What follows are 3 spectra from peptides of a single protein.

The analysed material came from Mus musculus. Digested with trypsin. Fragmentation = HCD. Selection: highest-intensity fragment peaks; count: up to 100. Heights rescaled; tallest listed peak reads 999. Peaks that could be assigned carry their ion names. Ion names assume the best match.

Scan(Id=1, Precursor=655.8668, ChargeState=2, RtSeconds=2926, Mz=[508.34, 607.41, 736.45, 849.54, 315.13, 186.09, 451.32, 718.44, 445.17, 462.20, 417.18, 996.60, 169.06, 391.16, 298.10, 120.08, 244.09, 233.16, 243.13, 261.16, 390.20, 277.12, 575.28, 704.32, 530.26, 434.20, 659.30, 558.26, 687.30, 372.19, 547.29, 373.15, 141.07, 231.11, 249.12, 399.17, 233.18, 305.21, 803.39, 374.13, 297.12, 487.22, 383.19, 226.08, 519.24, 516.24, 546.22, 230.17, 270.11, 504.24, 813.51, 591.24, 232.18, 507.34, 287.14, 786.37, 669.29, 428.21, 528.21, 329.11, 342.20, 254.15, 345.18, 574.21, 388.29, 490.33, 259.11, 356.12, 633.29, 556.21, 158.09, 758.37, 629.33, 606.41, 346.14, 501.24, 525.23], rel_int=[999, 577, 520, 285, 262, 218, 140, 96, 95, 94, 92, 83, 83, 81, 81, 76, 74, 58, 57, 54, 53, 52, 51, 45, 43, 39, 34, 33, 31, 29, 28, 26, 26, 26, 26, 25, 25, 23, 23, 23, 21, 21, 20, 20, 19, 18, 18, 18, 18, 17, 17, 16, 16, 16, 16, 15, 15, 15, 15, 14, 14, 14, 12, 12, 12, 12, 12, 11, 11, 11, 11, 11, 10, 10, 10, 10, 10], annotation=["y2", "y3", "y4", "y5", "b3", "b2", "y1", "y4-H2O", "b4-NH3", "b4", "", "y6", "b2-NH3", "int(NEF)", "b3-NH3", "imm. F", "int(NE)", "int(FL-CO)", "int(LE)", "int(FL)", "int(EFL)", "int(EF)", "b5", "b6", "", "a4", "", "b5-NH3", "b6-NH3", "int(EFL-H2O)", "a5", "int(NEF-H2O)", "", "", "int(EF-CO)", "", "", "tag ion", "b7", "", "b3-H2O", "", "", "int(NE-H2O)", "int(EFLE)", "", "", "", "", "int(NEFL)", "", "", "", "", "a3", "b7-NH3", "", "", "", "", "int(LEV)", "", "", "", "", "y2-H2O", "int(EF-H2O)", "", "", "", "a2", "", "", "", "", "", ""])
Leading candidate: ANEFLEVGK(tmtpro) - 0.99

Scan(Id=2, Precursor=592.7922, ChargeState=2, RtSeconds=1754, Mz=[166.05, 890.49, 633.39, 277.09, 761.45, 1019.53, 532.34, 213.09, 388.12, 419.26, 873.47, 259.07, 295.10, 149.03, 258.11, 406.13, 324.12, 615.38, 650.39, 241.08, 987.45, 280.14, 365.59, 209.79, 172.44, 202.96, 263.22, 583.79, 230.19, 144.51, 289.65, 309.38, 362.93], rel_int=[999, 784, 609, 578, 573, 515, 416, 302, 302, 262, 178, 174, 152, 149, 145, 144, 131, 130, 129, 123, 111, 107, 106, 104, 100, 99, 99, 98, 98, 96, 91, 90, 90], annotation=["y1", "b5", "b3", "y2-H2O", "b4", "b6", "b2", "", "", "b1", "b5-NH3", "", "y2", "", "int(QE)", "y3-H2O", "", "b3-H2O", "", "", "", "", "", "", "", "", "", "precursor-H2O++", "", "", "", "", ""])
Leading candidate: (tmtpro)-NLTQEEM(ox) - 0.99

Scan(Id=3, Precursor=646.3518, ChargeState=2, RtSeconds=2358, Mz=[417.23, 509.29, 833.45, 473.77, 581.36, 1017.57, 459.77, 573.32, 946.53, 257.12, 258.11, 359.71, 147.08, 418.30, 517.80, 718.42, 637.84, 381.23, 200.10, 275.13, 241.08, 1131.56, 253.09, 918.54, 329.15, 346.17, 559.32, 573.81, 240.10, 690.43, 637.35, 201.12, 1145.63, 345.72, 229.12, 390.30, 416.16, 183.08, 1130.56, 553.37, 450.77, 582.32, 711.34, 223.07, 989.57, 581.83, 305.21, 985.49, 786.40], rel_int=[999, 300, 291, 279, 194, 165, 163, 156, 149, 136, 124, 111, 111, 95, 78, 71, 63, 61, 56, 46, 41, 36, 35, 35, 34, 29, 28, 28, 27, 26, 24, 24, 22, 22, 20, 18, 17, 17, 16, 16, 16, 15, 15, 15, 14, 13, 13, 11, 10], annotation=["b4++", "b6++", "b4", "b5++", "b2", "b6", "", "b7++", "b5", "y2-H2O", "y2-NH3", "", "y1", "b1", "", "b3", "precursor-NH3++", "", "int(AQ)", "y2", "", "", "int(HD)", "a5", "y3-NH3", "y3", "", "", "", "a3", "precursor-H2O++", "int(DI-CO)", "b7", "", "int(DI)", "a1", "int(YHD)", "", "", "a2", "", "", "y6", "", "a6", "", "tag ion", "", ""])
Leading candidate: (tmtpro)-LYHDIAQQ - 0.99

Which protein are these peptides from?
Eukaryotic translation initiation factor 3 subunit A (Eif3a, P23116).

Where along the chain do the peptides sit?
ANEFLEVGK (15-23), LYHDIAQQ (173-180), NLTQEEM (309-315).

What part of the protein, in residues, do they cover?
Coverage: 24 of 1344 residues, 2%.